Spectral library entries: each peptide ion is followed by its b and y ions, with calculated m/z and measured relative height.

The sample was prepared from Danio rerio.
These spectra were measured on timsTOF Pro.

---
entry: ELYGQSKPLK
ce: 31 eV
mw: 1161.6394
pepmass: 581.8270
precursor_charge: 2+
peaks:
  243.1339: 8  # b2
  260.1969: 6  # y2
  357.2496: 100  # y3
  406.1973: 13  # b3
  463.2187: 9  # b4
  485.3446: 20  # y4
  572.3766: 51  # y5
  591.2773: 4  # b5
  678.3093: 4  # b6
  700.4352: 11  # y6
  757.4567: 20  # y7
  806.4043: 5  # b7
  903.4570: 2  # b8
  920.5200: 36  # y8
  1016.5411: 2  # b9
  1033.6040: 2  # y9

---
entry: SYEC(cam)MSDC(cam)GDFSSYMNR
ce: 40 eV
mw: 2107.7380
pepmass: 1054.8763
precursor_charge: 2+
peaks:
  251.1026: 66  # b2
  289.1619: 54  # y2
  380.1452: 62  # b3
  420.2024: 75  # y3
  540.1759: 55  # b4
  583.2657: 23  # y4
  670.2977: 22  # y5
  671.2164: 52  # b5
  757.3298: 100  # y6
  758.2484: 21  # b6
  873.2753: 80  # b7
  904.3982: 25  # y7
  1019.4251: 39  # y8
  1076.4465: 24  # y9
  1236.4772: 23  # y10

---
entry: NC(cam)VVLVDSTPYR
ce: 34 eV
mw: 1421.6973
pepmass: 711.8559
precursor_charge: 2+
peaks:
  275.0808: 88  # b2
  374.1493: 100  # b3
  435.2350: 70  # y3
  473.2177: 61  # b4
  536.2827: 10  # y4
  586.3018: 30  # b5
  623.3148: 70  # y5
  738.3417: 37  # y6
  837.4101: 46  # y7
  887.4291: 44  # b8
  950.4942: 61  # y8
  1049.5626: 66  # y9
  1148.6310: 11  # y10

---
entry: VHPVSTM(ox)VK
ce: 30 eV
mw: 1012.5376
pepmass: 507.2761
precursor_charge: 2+
peaks:
  237.1346: 7  # b2
  246.1812: 6  # y2
  334.1874: 6  # b3
  393.2166: 7  # y3
  433.2558: 9  # b4
  494.2643: 19  # y4
  581.2963: 30  # y5
  621.3355: 7  # b6
  680.3647: 11  # y6
  768.3709: 7  # b7
  777.4175: 100  # y7
  914.4764: 2  # y8

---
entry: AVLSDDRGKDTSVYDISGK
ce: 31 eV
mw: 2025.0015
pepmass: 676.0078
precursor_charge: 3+
peaks:
  284.1969: 42  # b3
  291.1663: 26  # y3
  391.2082: 56  # y7^2
  404.2504: 38  # y4
  519.2773: 40  # y5
  529.2673: 12  # b10^2
  579.7911: 63  # b11^2
  601.2828: 10  # b6
  635.3197: 44  # y12^2
  672.8413: 46  # b13^2
  682.3406: 11  # y6
  713.3702: 37  # y13^2
  770.8837: 63  # y14^2
  781.4091: 10  # y7
  811.8865: 38  # b15^2
  828.3972: 100  # y15^2
  868.4285: 26  # b16^2
  868.4411: 13  # y8
  871.9132: 45  # y16^2
  928.4553: 66  # y17^2
  942.5003: 35  # b9
  969.4888: 12  # y9
  977.9894: 47  # y18^2

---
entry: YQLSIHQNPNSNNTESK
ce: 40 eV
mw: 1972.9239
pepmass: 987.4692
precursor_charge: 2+
peaks:
  234.1448: 56  # y2
  292.1292: 40  # b2
  363.1874: 49  # y3
  405.2133: 47  # b3
  464.2351: 51  # y4
  492.2453: 43  # b4
  578.2780: 100  # y5
  605.3293: 11  # b5
  692.3210: 30  # y6
  742.3882: 26  # b6
  779.3530: 38  # y7
  870.4468: 45  # b7
  984.4897: 22  # b8
  990.4487: 31  # y9
  1104.4916: 24  # y10
  1195.5854: 9  # b10
  1232.5502: 23  # y11
  1369.6091: 20  # y12

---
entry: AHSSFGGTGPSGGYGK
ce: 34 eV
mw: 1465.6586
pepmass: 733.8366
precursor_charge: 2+
peaks:
  296.1353: 20  # b3
  367.1976: 68  # y3
  383.1674: 41  # b4
  424.2191: 75  # y4
  481.2405: 78  # y5
  530.2358: 25  # b5
  587.2573: 59  # b6
  644.2787: 58  # b7
  665.3253: 15  # y7
  722.3468: 15  # y8
  745.3264: 100  # b8
  802.3478: 42  # b9
  880.4160: 51  # y10
  937.4374: 19  # y11
  1084.5059: 15  # y12
  1171.5378: 73  # y13
  1258.5698: 75  # y14
  1263.5389: 17  # b14
  1320.5603: 24  # b15

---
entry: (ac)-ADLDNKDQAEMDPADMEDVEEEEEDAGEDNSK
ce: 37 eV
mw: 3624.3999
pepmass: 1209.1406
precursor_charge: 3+
peaks:
  342.1660: 12  # b3
  457.1929: 47  # b4
  463.2147: 51  # y4
  471.7118: 54  # b8^2
  571.2358: 66  # b5
  571.7516: 59  # b10^2
  592.2573: 46  # y5
  649.2787: 57  # y6
  699.3308: 15  # b6
  720.3159: 15  # y7
  740.7816: 45  # y13^2
  743.3118: 93  # b13^2
  790.3157: 100  # y14^2
  835.3428: 41  # y8
  836.3438: 16  # b15^2
  847.8292: 62  # y15^2
  901.8640: 35  # b16^2
  912.3505: 64  # y16^2
  942.4163: 26  # b8
  964.3854: 12  # y9
  966.3853: 61  # b17^2
  977.8707: 59  # y17^2
  1013.4534: 14  # b9
  1035.3843: 12  # y18^2
  1073.4330: 54  # b19^2
  1093.4280: 16  # y10
  1119.4292: 53  # y20^2
  1137.9543: 59  # b20^2
  1142.4960: 31  # b10
  1176.9426: 69  # y21^2
  1202.4756: 62  # b21^2
  1222.4706: 26  # y11
  1242.4629: 54  # y22^2
  1273.5365: 46  # b11
  1306.9841: 15  # y23^2
  1342.5027: 41  # y24^2
  1351.5132: 57  # y12
  1388.5635: 28  # b12
  1489.0715: 12  # b26^2

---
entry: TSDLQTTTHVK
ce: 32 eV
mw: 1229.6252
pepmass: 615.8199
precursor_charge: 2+
peaks:
  304.1139: 18  # b3
  383.2401: 100  # y3
  417.1980: 18  # b4
  484.2878: 15  # y4
  545.2566: 80  # b5
  585.3355: 15  # y5
  686.3832: 17  # y6
  814.4418: 35  # y7